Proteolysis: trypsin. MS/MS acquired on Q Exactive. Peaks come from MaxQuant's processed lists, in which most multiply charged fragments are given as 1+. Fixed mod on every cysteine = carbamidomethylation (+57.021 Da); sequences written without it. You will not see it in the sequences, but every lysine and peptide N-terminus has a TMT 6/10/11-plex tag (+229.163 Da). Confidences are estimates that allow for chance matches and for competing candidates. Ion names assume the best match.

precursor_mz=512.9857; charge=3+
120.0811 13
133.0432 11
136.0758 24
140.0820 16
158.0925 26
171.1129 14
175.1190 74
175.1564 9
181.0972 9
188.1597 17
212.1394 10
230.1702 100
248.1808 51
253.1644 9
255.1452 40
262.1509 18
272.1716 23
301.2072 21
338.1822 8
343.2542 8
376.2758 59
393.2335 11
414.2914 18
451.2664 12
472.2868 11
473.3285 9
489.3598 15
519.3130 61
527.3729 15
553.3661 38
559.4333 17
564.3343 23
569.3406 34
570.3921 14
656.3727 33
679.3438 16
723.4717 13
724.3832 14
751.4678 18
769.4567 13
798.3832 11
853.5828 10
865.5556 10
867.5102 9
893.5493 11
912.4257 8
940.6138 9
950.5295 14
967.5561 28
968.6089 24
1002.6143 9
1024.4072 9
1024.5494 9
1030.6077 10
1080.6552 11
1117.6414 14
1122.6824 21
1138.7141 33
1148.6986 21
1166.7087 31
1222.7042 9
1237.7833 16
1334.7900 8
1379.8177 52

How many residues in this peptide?
12 residues in total.

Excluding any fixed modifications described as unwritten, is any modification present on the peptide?
No modification to report.

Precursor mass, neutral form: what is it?
1535.935 Da; that is (m/z − 1.00728) times 3.

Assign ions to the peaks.
y1 +R 175.1190; y2 +P 272.1716; y6 656.3727; y7 +I 769.4567; y9 +PT 967.5561; b1 +A 301.2072; b2 +L 414.2914; b3 +R 570.3921; b9 1166.7087; y1-NH3 158.0925; y2-NH3 255.1452; y9-NH3 950.5295; b3-NH3 553.3661; b5-NH3 751.4678; b9-H2O 1148.6986; a9 1138.7141; cleaved tag 230.1702

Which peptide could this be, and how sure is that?
ALRPTITPSVPR, probability 0.99

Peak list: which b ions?
b1, b2, b3 and b9.